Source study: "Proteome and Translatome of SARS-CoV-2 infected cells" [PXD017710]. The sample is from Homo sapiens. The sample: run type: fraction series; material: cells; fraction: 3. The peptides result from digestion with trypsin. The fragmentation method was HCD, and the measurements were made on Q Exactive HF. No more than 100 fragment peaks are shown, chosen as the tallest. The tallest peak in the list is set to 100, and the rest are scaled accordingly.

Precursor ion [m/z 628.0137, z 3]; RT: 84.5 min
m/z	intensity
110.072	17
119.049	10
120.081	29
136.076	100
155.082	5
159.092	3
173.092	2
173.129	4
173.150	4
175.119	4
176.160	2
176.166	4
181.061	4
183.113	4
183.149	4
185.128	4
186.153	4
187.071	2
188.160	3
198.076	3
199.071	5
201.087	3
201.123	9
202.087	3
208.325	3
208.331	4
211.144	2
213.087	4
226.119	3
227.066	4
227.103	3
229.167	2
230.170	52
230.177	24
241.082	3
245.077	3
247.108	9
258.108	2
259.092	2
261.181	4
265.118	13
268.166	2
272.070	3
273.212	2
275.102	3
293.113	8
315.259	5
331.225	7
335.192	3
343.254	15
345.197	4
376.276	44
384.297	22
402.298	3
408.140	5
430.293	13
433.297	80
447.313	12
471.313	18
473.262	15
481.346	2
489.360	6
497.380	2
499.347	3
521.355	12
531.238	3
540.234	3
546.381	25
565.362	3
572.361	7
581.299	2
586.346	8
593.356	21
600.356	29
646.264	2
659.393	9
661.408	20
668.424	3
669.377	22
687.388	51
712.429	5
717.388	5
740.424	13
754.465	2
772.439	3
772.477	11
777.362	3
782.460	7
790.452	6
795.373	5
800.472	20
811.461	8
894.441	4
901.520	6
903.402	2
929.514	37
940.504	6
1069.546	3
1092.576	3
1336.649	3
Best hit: (+229.16)-LQESIEYEDLGK(+229.16)
Assignment confidence: near certain, 99%
Not ruled out: none close
Mods: a TMT 6/10/11-plex tag on the N-terminus and a TMT 6/10/11-plex tag on K12; Chemical formula: C78[13C]8H138N16[15N]2O28; Monoisotopic mass: 1881.0137 Da; Precursor error: +3.0 ppm; Matched intensity: 62%; Bonds covered: 11 of 11; Observed mass: 1881.019 Da
Peaks accounted for: 136.08 (imm(Y)), 433.30 (y2), 230.17 (cleaved tag), 687.39 (b4), 376.28 (y1), 929.51 (b6), 600.36 (b3), 546.38 (y3), 669.38 (b4-H2O), 661.41 (y4), 800.47 (b5), 471.31 (b2), 343.25 (b1), 265.12 (internal-EY-CO), 772.48 (a5), 659.39 (a4), 201.12 (internal-SI), 293.11 (internal-EY), 572.36 (a3), 782.46 (b5-H2O), 901.52 (a6), 790.45 (y5), 315.26 (a1), 408.14 (internal-YED), 227.07 (internal-ED-H2O), 183.11 (internal-SI-H2O), 173.13 (internal-SI-CO), 245.08 (internal-ED), 275.10 (internal-EY-H2O), 772.44 (y5-H2O), 1092.58 (b7), 1336.65 (b9), 258.11 (internal-QE)